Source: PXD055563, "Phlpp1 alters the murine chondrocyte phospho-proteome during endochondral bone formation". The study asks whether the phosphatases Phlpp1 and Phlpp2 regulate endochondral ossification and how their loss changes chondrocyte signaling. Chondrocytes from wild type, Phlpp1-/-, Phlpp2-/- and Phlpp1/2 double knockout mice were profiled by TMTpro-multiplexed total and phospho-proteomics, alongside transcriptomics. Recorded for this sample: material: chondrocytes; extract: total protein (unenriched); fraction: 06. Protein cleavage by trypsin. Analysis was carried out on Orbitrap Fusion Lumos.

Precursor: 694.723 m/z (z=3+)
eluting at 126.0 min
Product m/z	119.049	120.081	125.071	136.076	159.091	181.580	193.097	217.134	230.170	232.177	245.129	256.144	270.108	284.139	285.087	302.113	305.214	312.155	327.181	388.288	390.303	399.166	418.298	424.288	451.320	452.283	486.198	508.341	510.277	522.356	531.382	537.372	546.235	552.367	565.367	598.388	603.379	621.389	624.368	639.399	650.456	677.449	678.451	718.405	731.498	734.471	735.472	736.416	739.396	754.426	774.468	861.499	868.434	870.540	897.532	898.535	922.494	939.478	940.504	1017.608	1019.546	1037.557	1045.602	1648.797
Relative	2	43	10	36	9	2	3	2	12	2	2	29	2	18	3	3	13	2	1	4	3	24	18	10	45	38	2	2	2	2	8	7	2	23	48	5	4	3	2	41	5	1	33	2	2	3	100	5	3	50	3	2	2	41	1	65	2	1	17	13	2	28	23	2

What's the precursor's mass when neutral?
2081.147 Da, found by subtracting 1.00728 from the m/z and multiplying the difference by 3.

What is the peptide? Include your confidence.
{"(tmtpro)-FLLGYFPWDSTK(tmtpro)": "very strong, 99%"}

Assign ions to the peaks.
451.320  y1+
552.367  y2+
639.399  y3+
754.426  y4+
940.504  y5+
1037.557  y6+
452.283  b1+
565.367  b2+
678.451  b3+
735.472  b4+
898.535  b5+
1045.602  b6+
621.389  y3-H2O+
736.416  y4-H2O+
922.494  y5-H2O+
1019.546  y6-H2O+
510.277  y6-H2O++
424.288  a1+
537.372  a2+
650.456  a3+
870.540  a5+
1017.608  a6+
217.134  internal FP-CO
245.129  internal FP
256.144  internal PW-CO
284.139  internal PW
302.113  internal WD
399.166  internal PWD
486.198  internal PWDS
546.235  internal FPWD
120.081  immonium F
136.076  immonium Y
159.091  immonium W
305.214  whole tag

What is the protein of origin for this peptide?
TBC1 domain family member 15 (Tbc1d15, Q9CXF4), residues 341 to 352.

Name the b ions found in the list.
b1, b2, b3, b4, b5 and b6.

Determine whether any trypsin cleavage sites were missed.
No.